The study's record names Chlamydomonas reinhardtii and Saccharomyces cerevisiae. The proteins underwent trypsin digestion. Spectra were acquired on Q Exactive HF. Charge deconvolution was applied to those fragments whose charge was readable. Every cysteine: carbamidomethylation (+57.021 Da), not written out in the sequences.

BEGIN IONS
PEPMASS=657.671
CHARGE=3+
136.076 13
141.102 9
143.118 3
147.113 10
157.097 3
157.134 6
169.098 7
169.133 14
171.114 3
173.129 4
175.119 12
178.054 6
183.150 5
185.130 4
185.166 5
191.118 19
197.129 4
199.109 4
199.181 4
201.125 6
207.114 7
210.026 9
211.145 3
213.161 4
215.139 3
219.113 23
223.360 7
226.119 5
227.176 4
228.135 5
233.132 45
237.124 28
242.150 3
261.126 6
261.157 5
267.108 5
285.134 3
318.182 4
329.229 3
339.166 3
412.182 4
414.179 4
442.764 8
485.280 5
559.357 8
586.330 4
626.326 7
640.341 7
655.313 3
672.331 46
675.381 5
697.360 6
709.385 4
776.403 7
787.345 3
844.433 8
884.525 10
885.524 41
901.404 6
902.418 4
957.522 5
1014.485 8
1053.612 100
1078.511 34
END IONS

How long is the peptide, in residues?
Number of residues: 17.

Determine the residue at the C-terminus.
Lysine [K].

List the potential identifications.
FAVIFHEILNDPENANK [0.99]

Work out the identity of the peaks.
147.113  y1 +K
261.157  y2 +N
672.331  y6
901.404  y8 +ND
1014.485  y9 +L
219.113  b2 +FA
318.182  b3 +V
844.433  b7
957.522  b8 +I
191.118  a2
412.182  internal-PENA
414.179  internal-FHE